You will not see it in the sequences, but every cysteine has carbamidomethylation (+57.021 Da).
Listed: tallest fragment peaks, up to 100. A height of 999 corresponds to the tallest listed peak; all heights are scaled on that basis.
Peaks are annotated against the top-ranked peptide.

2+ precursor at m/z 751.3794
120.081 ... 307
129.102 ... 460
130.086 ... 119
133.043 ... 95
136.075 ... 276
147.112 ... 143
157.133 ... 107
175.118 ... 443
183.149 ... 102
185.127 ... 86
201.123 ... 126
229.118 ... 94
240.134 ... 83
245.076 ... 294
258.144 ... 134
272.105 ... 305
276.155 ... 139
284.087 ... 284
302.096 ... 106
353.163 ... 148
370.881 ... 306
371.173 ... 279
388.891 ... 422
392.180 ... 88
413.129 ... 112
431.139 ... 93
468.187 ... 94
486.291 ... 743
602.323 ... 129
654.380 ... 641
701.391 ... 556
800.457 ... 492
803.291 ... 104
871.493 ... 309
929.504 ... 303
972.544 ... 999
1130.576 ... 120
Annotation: 972.544: y9; 701.391: y6; 800.457: y7; 175.118: y1; 871.493: y8; 284.087: b3-H2O; 602.323: y5; 413.129: b4-H2O; 302.096: b3; 431.139: b4
Top candidate: EGDEVTAVVVNVDR, 99%
Modifications: none; Calculated mass: 1500.7420 Da; Precursor error: +1.5 ppm

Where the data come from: enzyme=trypsin. Spectrometer: Q Exactive HF.